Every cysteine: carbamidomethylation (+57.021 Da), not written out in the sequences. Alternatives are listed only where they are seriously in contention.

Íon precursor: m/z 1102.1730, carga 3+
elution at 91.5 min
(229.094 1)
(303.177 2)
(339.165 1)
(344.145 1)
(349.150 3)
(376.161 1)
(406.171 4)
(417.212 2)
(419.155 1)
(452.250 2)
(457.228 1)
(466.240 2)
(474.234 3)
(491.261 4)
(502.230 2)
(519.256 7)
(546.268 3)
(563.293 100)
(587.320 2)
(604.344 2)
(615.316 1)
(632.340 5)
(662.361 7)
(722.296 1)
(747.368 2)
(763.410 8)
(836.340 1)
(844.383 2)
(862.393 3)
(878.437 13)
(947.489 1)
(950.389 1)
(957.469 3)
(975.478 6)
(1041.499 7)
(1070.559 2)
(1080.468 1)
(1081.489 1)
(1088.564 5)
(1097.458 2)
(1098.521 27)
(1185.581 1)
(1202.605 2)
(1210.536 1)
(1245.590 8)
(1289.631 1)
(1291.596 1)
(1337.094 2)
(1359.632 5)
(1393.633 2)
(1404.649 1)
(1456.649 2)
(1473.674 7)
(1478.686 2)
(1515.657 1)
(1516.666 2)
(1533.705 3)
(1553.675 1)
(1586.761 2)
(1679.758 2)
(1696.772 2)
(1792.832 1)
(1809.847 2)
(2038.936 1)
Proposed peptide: GYQGLIDDLLNSDEYLNNFGYDTVPYQR + a sodium ion in place of a proton (+21.982 Da) (site open) (confidence 90%)
Taxon: Synechocystis sp.; Observed mass: 3303.497 Da
Fragment annotation: y4 = 563.293, y9 = 1098.521, y7 = 878.437, y10 = 1245.590, y6 = 763.410, y12 = 1473.674, b5 = 519.256, y5 = 662.361, y8 = 1041.499, b9 = 975.478, b6 = 632.340, b10 = 1088.564, y11 = 1359.632, a5 = 491.261, b4 = 406.171, y26-H2O++ = 1533.705, b8 = 862.393, y4-NH3 = 546.268, b3 = 349.150, b9-H2O = 957.469, y13 = 1586.761, b11 = 1202.605, y23++ = 1393.633, y2 = 303.177, a6 = 604.344, y12-NH3 = 1456.649, y22++ = 1337.094, b10-H2O = 1070.559, b5-NH3 = 502.230, y25++ = 1478.686, b8-H2O = 844.383, b7 = 747.368, y3 = 466.240, b12 = 1289.631, b11-NH3 = 1185.581, y9-NH3 = 1081.489, internal NN = 229.094, internal LIDD = 457.228, a9 = 947.489, internal NNF = 376.161, b6-NH3 = 615.316, internal IDD = 344.145

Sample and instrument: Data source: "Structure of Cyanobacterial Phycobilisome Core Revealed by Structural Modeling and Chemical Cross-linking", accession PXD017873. Source species: Synechocystis sp. PCC 6803 substr. GT-S. Recorded for this sample: treatment: BS3 chemical cross-linking. Digestion enzyme: trypsin. The instrument in this experiment was Q Exactive HF.